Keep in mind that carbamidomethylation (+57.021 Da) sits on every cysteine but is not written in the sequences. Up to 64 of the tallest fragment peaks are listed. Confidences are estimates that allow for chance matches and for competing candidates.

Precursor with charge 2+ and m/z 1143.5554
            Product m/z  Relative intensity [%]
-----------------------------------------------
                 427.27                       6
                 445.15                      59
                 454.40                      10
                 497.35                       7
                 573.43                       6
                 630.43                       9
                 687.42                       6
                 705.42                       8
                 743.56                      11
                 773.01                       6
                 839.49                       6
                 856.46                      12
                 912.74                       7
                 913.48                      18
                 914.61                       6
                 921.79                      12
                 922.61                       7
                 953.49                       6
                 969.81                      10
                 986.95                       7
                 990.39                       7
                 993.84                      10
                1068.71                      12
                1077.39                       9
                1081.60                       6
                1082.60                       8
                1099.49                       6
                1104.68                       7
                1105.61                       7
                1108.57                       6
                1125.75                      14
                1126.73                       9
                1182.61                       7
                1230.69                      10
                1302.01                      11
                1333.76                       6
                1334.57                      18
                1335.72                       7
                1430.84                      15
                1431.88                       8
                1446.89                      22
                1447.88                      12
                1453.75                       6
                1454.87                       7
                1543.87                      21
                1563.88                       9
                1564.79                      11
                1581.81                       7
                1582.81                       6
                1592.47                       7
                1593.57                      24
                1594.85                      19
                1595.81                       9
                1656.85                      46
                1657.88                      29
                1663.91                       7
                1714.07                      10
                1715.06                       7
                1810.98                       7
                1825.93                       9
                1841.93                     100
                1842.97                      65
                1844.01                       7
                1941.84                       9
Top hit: IQYGGSVKPDNAAELLGQPDVD
Probability: 99%
Next best: none in contention
PTMs: none | Molecular formula: C99H156N26O36 | Calculated mass: 2285.1176 Da | Precursor mass error: -9.3 ppm | Share of listed intensity explained: 62% | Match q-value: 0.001 | Protein: Triosephosphate isomerase (tpiA, Q1D8I9) | Taxon: Myxococcus xanthus | Residues whose order the peaks leave open: I1-V7, P9-A12, A13-E14, P19-V21
Ions assigned: 445.15 y4; 573.43 y5; 630.43 y6; 743.56 y7; 856.46 y8; 1453.75 y14; 1581.81 y15; 705.42 b7; 1230.69 b12; 1430.84 b14; 1543.87 b15; 1656.85 b16; 1714.07 b17; 1841.93 b18; 921.79 b18^2+; 1077.39 b21^2+; 427.27 y4-18; 839.49 y8-17; 1563.88 y15-18; 1564.79 y15-17; 1663.91 y16-17; 687.42 b7-18; 913.48 b9-17; 914.61 b9-17 iso1; 1431.88 b14 iso1; 1454.87 y14 iso1; 1582.81 y15 iso1; 1657.88 b16 iso1; 1715.06 b17 iso1; 1842.97 b18 iso1

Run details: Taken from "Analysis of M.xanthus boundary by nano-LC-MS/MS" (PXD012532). This one is from Myxococcus xanthus DK 1622. Colony cells at interaction zone scraped from CTT agar, sonicated in PBS, reduced/alkylated, filter desalted, trypsin in-solution digest, ZipTip C18; nano-LC C18 (Reprosil) 120 min gradient, LTQ Orbitrap Velos Pro, DDA top10 CID. The sample: strain: DK1622; material: colony cells from interaction zone; medium: CTT agar (1.5%); pairing: wild type with wild type (non-boundary); genotype: wild type. The digest was prepared with trypsin. Instrument and fragmentation method: LTQ Orbitrap Velos, CID. Fragment m/z values are accurate only to about 0.5.